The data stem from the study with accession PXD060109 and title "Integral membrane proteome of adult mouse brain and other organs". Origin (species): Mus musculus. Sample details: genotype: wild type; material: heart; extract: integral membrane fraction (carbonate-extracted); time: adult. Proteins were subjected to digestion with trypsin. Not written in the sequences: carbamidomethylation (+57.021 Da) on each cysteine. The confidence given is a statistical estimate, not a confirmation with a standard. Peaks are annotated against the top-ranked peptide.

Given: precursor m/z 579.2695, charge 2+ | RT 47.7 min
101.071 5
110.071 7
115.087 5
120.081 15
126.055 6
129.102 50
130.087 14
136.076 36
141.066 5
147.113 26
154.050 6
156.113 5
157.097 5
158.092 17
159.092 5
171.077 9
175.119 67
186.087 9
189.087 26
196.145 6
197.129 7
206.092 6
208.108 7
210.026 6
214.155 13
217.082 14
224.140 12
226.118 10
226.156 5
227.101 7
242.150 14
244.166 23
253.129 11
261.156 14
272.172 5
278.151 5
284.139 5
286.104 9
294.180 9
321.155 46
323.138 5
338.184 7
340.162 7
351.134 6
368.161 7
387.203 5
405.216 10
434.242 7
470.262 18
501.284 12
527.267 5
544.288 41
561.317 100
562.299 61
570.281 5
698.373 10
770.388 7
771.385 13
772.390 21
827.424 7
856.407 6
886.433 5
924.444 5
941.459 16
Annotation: y1 (147.113), y2 (244.166), y4 (470.262), y6 (698.373), y7 (827.424), y8 (941.459), b2 (217.082), y1-H2O (129.102), y1-NH3 (130.087), y2-H2O (226.156), a2 (189.087)
Putative peptide: SENES[Formyl]LPEPK, probable, 90%
Mods: formylation on S5
Monoisotopic mass: 1156.5248 Da
Precursor mass error: -0.3 ppm
Cleavages seen: 6 of 9
Species: Mus musculus
Residues the ladder does not order: S1-E2, S5-L6, P7-E8